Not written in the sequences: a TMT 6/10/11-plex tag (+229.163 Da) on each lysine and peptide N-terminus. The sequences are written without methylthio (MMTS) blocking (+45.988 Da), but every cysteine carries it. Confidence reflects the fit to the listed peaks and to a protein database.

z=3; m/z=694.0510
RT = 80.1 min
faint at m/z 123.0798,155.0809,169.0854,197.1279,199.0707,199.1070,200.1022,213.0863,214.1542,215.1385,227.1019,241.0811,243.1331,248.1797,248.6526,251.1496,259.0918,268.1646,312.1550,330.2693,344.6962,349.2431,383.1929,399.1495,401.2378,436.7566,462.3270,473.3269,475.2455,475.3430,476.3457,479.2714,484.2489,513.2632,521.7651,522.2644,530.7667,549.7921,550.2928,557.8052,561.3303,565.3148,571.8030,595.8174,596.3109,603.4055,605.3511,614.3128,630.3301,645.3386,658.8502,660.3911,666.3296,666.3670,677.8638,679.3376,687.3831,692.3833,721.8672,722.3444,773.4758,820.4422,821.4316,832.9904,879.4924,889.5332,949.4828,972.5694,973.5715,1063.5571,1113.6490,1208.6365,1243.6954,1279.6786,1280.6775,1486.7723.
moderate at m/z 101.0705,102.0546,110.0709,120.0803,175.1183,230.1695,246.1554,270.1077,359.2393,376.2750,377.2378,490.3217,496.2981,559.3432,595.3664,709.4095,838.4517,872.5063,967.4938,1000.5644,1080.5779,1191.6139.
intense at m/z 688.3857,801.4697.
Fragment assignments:
175.1183	y1 +R
246.1554	y2 +A
359.2393	y3 +L
496.2981	y4 +H
248.6526	y4(2+)
595.3664	y5 +V
709.4095	y6 +N
838.4517	y7 +E
967.4938	y8 +E
484.2489	y8(2+)
1080.5779	y9 +L
1208.6365	y10 +Q
1279.6786	y11 +A
377.2378	b1 +F
490.3217	b2 +L
559.3432	b3 +S[Dehydrated]
688.3857	b4 +E
801.4697	b5 +L
872.5063	b6 +A
1000.5644	b7 +Q
1113.6490	b8 +L
479.2714	y4-NH3
692.3833	y6-NH3
820.4422	y7-H2O
821.4316	y7-NH3
949.4828	y8-H2O
475.2455	y8-H2O(2+)
1063.5571	y9-NH3
1191.6139	y10-NH3
595.8174	y10-H2O(2+)
596.3109	y10-NH3(2+)
349.2431	a1
462.3270	a2
660.3911	a4
773.4758	a5
972.5694	a7
199.0707	internal-S[Dehydrated]E
200.1022	internal-AQ
215.1385	internal-EL-CO
241.0811	internal-EE-H2O
243.1331	internal-EL
251.1496	internal-HL
259.0918	internal-EE
312.1550	internal-LS[Dehydrated]E
383.1929	internal-S[Dehydrated]ELA
101.0705	imm Q
102.0546	imm E
110.0709	imm H
120.0803	imm F
230.1695	intact tag
Match: FLS[Dehydrated]ELAQLEENVHLAR (0.85)
Mods: dehydration on S3
Molecular formula: C91[13C]4H151N24[15N]O27
Calculated mass: 2079.1316 Da
Mass error: -0.2 ppm
Explained intensity: 79%
Cleavages seen: 15 of 15
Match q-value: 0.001
Taxon: Mus musculus
Observed mass: 2079.131 Da
Residues the ladder does not order: none

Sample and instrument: Organism of origin: Mus musculus. Sample details: strain: C57BL/6J; material: quadriceps muscle; extract: TiO2 phosphopeptide enrichment (acetyl-lysine flow-through); sex: female; mixed groups: young, aged, aged + Corylin, pooled reference. Cleavage enzyme: trypsin. Tandem mass spectra were obtained on Orbitrap Fusion Lumos.